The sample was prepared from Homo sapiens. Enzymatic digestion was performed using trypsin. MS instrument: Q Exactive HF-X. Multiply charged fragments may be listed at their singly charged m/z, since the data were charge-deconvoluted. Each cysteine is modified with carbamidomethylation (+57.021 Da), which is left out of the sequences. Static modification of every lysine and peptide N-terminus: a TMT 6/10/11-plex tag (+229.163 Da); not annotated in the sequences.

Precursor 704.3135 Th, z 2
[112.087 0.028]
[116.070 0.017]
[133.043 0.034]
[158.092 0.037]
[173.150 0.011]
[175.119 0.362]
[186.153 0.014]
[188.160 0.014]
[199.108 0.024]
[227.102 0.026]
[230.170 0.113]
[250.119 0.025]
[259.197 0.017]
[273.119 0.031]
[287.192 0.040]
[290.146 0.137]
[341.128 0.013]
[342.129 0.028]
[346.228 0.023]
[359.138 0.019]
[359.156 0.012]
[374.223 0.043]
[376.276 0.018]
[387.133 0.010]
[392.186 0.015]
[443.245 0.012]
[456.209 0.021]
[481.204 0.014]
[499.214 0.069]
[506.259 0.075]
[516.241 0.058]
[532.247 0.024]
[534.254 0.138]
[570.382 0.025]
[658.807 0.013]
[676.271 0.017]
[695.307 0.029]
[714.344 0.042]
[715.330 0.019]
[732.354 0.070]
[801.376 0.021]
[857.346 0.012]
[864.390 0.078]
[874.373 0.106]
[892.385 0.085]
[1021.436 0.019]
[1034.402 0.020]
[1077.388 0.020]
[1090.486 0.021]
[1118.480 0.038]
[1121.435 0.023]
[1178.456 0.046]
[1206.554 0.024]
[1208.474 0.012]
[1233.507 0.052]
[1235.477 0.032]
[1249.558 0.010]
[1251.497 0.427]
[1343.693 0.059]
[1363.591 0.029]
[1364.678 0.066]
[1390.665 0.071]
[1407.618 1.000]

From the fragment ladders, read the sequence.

The precursor sits at m/z 704.3135 with charge 2+, so the neutral mass is 1406.612 Da.

For the y series, read from the C-terminus and start from water plus a proton (19.018):
y1 175.119: +156.101 = R
y2 290.146: +115.027 = D
y4 516.241: +226.095 = a gap that could be E + P
y5 676.271: +160.030 = C(+57.02)
y7 874.373: +198.102 = a gap that could be P + T
y8 1034.402: +160.029 = C(+57.02)
y9 1121.435: +87.033 = S
Mass difference, last y ion to MH+: 286.18 = G with the terminal +229.16

b ions in order from the N-terminus, measured from a proton (1.007):
b1 287.192: +286.185 = G with the terminal +229.16
b2 374.223: +87.031 = S
b3 534.254: +160.031 = C(+57.02)
b5 732.354: +198.100 = a gap that could be P + T
b6 892.385: +160.031 = C(+57.02)
b8 1118.480: +226.095 = a gap that could be E + P
b9 1233.507: +115.027 = D
MH+ - H2O - last b ion: 156.10 = R

That gives GSC{198.100}C{226.095}DR; these steps do not settle the rest.

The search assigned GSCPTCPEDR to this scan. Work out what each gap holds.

Gap 198.100 -> PT (198.100)
Gap 226.095 -> PE (226.095)
Total: 1406.612 Da calculated, 1406.612 Da from the precursor.

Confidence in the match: 0.99
Assigned peaks: 112.09 (Imm-R-NH3) | 133.04 (Imm-C(cam)) | 158.09 (y(1)-NH3) | 175.12 (y(1)) | 230.17 (cleaved tag) | 259.20 (a(1)) | 273.12 (y(2)-NH3) | 287.19 (b(1)) | 290.15 (y(2)) | 341.13 (internal-CPT-H2O) | 342.13 (internal-PED) | 346.23 (a(2)) | 359.14 (internal-CPT) | 374.22 (b(2)) | 387.13 (internal-CPE) | 499.21 (y(4)-NH3) | 506.26 (a(3)) | 516.24 (y(4)) | 534.25 (b(3)) | 676.27 (y(5)) | 695.31 (precursor-H2O++) | 714.34 (b(5)-H2O) | 732.35 (b(5)) | 857.35 (y(7)-NH3) | 864.39 (a(6)) | 874.37 (y(7)) | 892.39 (b(6)) | 1034.40 (y(8)) | 1090.49 (a(8)) | 1118.48 (b(8)) | 1121.44 (y(9)) | 1233.51 (b(9)) | 1407.62 (precursor)